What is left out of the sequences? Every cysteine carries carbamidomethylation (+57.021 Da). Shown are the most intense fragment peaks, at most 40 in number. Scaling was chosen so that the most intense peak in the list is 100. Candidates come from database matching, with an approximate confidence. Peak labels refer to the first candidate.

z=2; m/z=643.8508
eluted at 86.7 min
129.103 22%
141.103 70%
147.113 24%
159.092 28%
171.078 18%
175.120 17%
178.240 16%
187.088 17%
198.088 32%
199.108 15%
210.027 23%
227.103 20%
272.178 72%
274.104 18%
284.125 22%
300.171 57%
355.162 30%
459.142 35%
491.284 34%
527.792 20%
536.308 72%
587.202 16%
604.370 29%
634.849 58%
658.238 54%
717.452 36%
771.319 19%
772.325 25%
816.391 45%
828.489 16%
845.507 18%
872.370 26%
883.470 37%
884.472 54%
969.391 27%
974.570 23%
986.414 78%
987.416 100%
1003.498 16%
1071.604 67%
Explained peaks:
mz,ion
129.10,y1-H2O+
147.11,y1+
198.09,b2-H2O+
355.16,internal PEQ
491.28,y5+
527.79,y10-NH3++
536.31,y10++
604.37,y6+
634.85,p-H2O++
717.45,y7+
828.49,y8-NH3+
845.51,y8+
974.57,y9+
1071.60,y10+
Sequence: QSPEQLLAATTK (99%)
PTMs: none
Elemental formula: C55H95N15O20
Monoisotopic mass: 1285.6878 Da
Cleavages seen: 7 of 11
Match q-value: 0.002
Protein: MYOsin heavy chain structural genes (myo-5, Q21000)
Residues: 14-25
Organism: Caenorhabditis elegans
Measured neutral mass: 1285.687 Da

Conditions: The sample was prepared from Caenorhabditis elegans. About 1,500 worms per replicate were lysed with SDS/guanidinium buffer, sonicated with glass beads, reduced, alkylated and digested by SP3. Label-free DDA HCD nanoLC-MS/MS used a 2 h gradient on a 50 cm C18 column with an Orbitrap Fusion Lumos. Experimental condition: material: whole body; genotype: wild type; treatment: Escherichia coli OP50 (control); time: 12 h post L4 (young adult); medium: peptone-free medium plates. The digestion used trypsin. Instrument: Orbitrap Fusion Lumos, HCD.